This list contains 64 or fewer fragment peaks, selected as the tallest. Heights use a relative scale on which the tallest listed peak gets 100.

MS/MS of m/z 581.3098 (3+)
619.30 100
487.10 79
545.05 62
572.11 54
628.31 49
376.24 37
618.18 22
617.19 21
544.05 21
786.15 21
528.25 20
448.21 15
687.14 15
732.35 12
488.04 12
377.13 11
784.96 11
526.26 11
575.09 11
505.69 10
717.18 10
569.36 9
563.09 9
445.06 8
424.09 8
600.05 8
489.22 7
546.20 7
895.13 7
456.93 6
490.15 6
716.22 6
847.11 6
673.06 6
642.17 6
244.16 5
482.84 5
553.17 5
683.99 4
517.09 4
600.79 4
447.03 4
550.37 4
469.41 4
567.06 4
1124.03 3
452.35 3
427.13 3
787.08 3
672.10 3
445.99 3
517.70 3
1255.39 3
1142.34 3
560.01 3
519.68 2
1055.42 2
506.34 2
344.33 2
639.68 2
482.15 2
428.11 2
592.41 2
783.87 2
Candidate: [TMT6plex]-ELLFYC[Carbamidomethyl]SLPQSR (confidence 90%)
PTMs: a TMT 6/10/11-plex tag on the N-terminus and carbamidomethylation on C6
Calculated monoisotopic mass: 1740.9072 Da
Precursor error: +0.2 ppm
Share of listed intensity explained: 51%
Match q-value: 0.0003
Protein match: Alpha-1-syntrophin (Snta1, Q61234)
Ions assigned:
619.30,b8-H2O++
487.10,y4+
572.11,b7++
628.31,b8++
528.25,b6++
448.21,b5++
687.14,y6+
732.35,b4+
488.04,y4+ M+1
575.09,precursor-H2O+++
505.69,y8++
563.09,b7-H2O++ or b7-NH3++
424.09,y7++
1255.39,b8+
1142.34,b7+
1055.42,b6+
344.33,y6++

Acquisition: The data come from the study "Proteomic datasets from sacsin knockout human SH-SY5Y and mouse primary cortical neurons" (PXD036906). Sampled organism(s): Mus musculus. Enzyme used for proteolysis: trypsin. Fragmentation method: CID. Fragments were measured at unit resolution, so match them within 0.5 m/z.